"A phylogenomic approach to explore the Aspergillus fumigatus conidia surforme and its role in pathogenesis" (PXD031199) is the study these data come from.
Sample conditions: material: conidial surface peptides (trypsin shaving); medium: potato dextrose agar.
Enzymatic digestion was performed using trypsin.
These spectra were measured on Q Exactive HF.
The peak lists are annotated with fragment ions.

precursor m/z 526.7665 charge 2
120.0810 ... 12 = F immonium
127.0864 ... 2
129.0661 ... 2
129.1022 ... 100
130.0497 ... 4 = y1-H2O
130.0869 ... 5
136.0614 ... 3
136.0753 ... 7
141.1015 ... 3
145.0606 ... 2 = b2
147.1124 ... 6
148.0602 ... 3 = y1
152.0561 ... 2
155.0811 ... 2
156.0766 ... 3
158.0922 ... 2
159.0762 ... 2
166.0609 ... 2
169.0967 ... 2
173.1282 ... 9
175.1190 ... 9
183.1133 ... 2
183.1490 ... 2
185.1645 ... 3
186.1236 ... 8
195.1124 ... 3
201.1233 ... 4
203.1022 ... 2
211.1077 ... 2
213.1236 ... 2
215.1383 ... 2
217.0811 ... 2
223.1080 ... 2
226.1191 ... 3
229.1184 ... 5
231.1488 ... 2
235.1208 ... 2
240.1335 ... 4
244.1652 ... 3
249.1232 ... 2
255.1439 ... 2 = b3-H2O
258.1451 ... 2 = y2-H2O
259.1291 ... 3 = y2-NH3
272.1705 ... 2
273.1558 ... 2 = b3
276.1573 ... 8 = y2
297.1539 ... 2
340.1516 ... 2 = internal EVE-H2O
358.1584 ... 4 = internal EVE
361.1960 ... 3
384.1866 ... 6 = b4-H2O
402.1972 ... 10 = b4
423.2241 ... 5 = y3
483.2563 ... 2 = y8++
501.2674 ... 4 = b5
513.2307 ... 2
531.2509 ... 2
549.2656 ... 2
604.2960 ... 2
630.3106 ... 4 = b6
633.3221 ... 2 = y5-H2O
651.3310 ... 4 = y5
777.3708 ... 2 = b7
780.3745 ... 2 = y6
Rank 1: SGKEVEFKE
Conf.: 99%
Other candidates: none
Mass error: -0.1 ppm | Neutral mass: 1051.518 Da